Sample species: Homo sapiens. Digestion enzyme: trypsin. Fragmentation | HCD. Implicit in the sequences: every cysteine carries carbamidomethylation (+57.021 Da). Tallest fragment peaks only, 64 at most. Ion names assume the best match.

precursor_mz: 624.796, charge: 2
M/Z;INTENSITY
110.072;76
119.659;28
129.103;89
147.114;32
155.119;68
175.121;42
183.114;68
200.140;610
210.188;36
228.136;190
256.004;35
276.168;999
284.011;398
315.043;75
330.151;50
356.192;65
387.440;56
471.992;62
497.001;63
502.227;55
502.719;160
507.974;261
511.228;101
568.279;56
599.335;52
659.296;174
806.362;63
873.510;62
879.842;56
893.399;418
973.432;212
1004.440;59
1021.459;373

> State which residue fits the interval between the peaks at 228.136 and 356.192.
The separation is 128.056, consistent with glutamine (Q) at residue mass 128.059.

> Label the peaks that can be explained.
175.121 is y1 | 276.168 is y2 | 659.296 is y5 | 330.151 is y5++ | 806.362 is y6 | 893.399 is y7 | 1021.459 is y8 | 511.228 is y8++ | 228.136 is b2 | 356.192 is b3 | 973.432 is b8 | 1004.440 is y8-NH3 | 502.227 is y8-H2O++ | 502.719 is y8-NH3++ | 200.140 is a2 | 110.072 is imm(H)

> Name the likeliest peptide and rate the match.
NIQSFHMDTR
Confidence: 0.99

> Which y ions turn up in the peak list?
y1, y2, y5, y6, y7 and y8.